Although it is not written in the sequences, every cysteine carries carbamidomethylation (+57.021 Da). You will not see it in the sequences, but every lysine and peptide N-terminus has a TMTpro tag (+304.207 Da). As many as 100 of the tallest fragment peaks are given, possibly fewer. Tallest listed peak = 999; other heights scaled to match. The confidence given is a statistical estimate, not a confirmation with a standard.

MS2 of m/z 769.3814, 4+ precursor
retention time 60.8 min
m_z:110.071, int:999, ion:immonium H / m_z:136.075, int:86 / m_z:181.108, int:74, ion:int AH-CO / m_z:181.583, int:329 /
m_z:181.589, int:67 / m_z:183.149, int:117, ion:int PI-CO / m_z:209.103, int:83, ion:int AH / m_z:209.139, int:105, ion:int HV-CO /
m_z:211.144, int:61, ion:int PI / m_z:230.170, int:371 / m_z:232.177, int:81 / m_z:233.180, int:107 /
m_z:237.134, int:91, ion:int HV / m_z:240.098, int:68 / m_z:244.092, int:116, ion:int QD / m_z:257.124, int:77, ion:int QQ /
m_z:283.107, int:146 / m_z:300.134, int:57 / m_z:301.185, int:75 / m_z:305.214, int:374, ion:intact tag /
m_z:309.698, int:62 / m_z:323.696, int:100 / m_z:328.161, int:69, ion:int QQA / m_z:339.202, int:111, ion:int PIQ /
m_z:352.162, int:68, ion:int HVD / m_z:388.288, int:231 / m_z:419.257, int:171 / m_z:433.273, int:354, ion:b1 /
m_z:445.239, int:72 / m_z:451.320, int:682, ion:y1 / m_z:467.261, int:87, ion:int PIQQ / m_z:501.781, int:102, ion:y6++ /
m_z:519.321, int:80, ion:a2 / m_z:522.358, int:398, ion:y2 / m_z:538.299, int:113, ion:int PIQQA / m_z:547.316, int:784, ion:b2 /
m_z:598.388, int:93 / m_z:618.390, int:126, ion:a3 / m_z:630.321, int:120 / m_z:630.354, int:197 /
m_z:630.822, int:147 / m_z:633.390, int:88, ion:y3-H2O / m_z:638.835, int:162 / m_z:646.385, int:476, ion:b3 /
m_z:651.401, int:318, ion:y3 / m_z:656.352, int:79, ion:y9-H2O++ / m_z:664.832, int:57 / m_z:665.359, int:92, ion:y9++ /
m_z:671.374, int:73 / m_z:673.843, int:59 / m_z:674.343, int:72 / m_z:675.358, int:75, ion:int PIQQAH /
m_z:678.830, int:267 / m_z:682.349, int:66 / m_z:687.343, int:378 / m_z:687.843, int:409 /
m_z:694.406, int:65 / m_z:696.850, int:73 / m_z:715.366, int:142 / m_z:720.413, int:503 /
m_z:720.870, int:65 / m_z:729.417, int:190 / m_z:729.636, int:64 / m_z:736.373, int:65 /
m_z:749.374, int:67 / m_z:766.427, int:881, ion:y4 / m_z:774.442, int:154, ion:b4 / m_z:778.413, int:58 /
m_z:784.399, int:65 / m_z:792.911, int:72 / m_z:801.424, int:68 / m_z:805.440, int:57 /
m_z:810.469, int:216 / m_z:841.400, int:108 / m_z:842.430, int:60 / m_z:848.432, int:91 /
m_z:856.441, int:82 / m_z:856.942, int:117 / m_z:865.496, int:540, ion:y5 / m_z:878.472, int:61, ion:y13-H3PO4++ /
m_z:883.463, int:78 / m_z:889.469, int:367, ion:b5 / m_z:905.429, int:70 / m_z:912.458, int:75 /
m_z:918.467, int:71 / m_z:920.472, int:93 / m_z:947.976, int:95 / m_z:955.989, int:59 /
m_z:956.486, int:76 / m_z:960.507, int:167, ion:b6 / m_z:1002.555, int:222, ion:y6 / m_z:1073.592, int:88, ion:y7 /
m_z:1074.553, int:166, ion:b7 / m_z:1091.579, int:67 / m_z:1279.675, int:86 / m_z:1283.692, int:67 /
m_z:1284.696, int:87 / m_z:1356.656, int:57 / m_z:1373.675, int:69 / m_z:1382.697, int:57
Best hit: QNVQDANM(+15.99)FS(+79.97)PIQQAHVDEAK (confident)
Elemental formula: C116[13C]14H207N32[15N]4O45PS | Mass error: +4.5 ppm | Matched intensity: 54% | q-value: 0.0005 | Source protein: DNA-directed RNA polymerase subunit (PF3D7_0318200, O77375) | Order taken from the database: M8-I12

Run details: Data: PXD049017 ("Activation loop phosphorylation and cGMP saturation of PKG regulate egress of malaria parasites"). The sample originates from Plasmodium falciparum 3D7. Saponin-lysed schizonts, urea extraction, LysC/trypsin digestion, TMTpro 18-plex labelling, SMOAC (TiO2 and Fe-NTA) phosphopeptide enrichment, high-pH reversed-phase fractionation; nanoLC on 50 cm EASY-Spray column, Orbitrap DDA with HCD MS2 and SPS MS3. Sample details: strain: 3D7; material: schizonts; treatment: compound 2 for 2 h then washout for 15 min; extract: phosphopeptides (SMOAC TiO2 and Fe-NTA), high pH reversed-phase fraction; tmt mix: PKG-GFP control, pkg T695A and pkg T695E lines (rapamycin treated), 3 biological x 2 technical replicates; fraction: 4. Digest: trypsin. Spectra were acquired by HCD fragmentation; the instrument was Orbitrap Eclipse.